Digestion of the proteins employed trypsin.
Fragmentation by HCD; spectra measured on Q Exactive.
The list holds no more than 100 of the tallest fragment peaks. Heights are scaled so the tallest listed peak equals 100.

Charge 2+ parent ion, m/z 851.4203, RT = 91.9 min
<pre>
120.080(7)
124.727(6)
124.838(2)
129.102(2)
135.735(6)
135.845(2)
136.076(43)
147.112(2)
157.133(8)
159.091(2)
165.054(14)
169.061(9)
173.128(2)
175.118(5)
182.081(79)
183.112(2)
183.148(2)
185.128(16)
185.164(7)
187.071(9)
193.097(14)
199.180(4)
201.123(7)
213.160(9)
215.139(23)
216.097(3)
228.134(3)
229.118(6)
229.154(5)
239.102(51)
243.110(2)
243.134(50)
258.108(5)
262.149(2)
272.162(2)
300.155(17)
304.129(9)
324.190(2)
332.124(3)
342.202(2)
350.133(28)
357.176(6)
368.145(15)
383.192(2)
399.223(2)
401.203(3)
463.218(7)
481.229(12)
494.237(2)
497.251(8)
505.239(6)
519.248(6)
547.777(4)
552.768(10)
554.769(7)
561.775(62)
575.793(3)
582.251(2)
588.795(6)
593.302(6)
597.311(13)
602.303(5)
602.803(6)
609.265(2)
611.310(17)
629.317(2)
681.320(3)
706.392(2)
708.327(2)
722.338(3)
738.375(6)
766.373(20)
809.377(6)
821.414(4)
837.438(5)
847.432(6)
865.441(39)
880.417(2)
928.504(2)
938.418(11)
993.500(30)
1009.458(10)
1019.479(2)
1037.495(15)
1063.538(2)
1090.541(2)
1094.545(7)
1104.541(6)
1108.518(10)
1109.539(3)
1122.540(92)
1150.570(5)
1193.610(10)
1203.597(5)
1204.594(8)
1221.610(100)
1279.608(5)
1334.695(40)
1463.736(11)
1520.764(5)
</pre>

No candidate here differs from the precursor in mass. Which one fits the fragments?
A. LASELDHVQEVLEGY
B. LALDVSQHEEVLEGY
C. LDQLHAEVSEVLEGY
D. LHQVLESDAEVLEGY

Answer: A

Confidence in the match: near certain
Identified fragments: 182.081 [y1+], 239.102 [y2+], 368.145 [y3+], 481.229 [y4+], 185.128 [b2+], 272.162 [b3+], 401.203 [b4+], 629.317 [b6+], 766.373 [b7+], 865.441 [b8+], 993.500 [b9+], 497.251 [b9++], 1122.540 [b10+], 561.775 [b10++], 1221.610 [b11+], 611.310 [b11++], 1334.695 [b12+], 1463.736 [b13+], 1520.764 [b14+], 350.133 [y3-H2O+], 463.218 [y4-H2O+], 383.192 [b4-H2O+], 847.432 [b8-H2O+], 1104.541 [b10-H2O+], 552.768 [b10-H2O++], 1203.597 [b11-H2O+], 1204.594 [b11-NH3+], 602.303 [b11-H2O++], 157.133 [a2+], 738.375 [a7+], 1094.545 [a10+], 1193.610 [a11+], 169.061 [EG-H2O internal], 185.164 [VL-CO internal], 187.071 [EG internal], 201.123 [LD-CO internal], 213.160 [VL internal], 215.139 [EL-CO internal], 228.134 [VQ internal], 229.118 [LD internal], 243.134 [EL internal], 258.108 [QE internal], 300.155 [LEG internal], 324.190 [EVL-H2O internal], 342.202 [EVL internal], 357.176 [VQE internal], 399.223 [VLEG internal], 494.237 [HVQE internal], 136.076 [imm(Y)], 602.803 [b11-H2O++ iso1]